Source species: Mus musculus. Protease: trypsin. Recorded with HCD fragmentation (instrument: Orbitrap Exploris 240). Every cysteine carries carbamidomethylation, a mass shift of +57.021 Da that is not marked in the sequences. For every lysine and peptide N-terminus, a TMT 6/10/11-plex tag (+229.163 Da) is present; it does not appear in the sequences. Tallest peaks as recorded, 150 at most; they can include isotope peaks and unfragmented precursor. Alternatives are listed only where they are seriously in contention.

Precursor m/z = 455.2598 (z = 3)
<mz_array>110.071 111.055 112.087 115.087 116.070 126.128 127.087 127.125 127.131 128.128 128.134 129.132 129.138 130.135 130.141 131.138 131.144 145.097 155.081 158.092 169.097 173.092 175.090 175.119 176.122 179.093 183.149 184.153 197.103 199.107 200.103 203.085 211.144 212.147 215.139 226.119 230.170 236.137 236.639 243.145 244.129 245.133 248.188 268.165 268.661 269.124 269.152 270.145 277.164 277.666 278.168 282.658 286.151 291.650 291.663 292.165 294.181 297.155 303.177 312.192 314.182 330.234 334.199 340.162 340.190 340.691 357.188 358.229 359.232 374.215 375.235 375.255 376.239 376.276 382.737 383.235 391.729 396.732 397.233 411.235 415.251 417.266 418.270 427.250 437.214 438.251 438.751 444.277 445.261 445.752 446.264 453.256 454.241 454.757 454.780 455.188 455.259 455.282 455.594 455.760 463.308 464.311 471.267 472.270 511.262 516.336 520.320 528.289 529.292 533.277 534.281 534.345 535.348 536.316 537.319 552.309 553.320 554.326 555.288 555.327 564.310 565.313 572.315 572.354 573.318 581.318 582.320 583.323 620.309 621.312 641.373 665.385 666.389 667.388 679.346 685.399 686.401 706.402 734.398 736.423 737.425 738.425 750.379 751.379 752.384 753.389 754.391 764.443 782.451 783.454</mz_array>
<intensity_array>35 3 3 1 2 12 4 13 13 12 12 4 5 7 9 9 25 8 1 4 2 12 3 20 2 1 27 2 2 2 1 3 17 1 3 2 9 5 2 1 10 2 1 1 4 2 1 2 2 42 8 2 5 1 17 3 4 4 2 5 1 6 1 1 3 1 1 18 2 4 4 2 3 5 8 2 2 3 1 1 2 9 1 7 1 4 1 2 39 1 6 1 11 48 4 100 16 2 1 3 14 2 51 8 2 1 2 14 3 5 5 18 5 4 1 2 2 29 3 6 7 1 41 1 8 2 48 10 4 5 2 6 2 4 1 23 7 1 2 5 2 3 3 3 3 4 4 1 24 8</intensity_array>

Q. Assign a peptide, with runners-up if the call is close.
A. {"QSHPLTPAQR": "99%"}

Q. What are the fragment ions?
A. 471.267 [y4] | 582.320 [b3] | 572.315 [y5] | 445.261 [b2] | 110.071 [immonium H] | 554.326 [a3] | 183.149 [internal PL-CO] | 131.144 [tag reporter] | 782.451 [y7] | 685.399 [y6] | 175.119 [y1] | 358.229 [b1] | 211.144 [internal PL] | 291.663 [b3++] | 455.259 [parent+++] | 127.131 [tag reporter] | 127.125 [tag reporter] | 128.128 [tag reporter] | 126.128 [tag reporter] | 128.134 [tag reporter] | 583.323 [b3 M+1] | 230.170 [cleaved tag] | 131.138 [tag reporter] | 417.266 [a2] | 130.141 [tag reporter] | 472.270 [y4 M+1] | 783.454 [y7 M+1] | 573.318 [y5 M+1] | 564.310 [b3-H2O] | 427.250 [b2-H2O] | 130.135 [tag reporter] | 686.401 [y6 M+1] | 555.327 [a3 M+1] | 446.264 [b2 M+1] | 330.234 [a1] | 312.192 [internal PLT] | 129.138 [tag reporter] | 236.137 [y4++] | 286.151 [y2-NH3] | 129.132 [tag reporter] | 667.388 [y6-H2O] | 297.155 [internal PAQ] | 438.251 [b6-H2O++] | 158.092 [y1-NH3] | 294.181 [internal PLT-H2O] | 374.215 [y3] | 396.732 [b5++] | 112.087 [immonium R-NH3] | 340.190 [b4++] | 292.165 [b3++ M+1] | 555.288 [y5-NH3] | 215.139 [internal LT] | 303.177 [y2] | 359.232 [b1 M+1] | 282.658 [b3-H2O++] | 184.153 [internal PL-CO M+1] | 176.122 [y1 M+1] | 169.097 [internal PA] | 391.729 [y7++] | 199.107 [internal TP] | 270.145 [internal TPA] | 236.639 [y4++ M+1] | 453.256 [y4-H2O] | 764.443 [y7-H2O] | 455.594 [parent+++ M+1] | 200.103 [internal AQ] | 340.691 [b4++ M+1] | 357.188 [y3-NH3] | 418.270 [a2 M+1] | 565.313 [b3-H2O M+1] | 334.199 [y6-H2O++] | 212.147 [internal PL M+1] | 397.233 [b5++ M+1] | 438.751 [b6-H2O++ M+1]

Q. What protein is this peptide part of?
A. UDP-glucuronosyltransferase 3A1 (Ugt3a1, Q3UP75), residues 445 to 454.

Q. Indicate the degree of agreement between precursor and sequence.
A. m/z calculated: 455.2596. Resulting error: +0.4 ppm.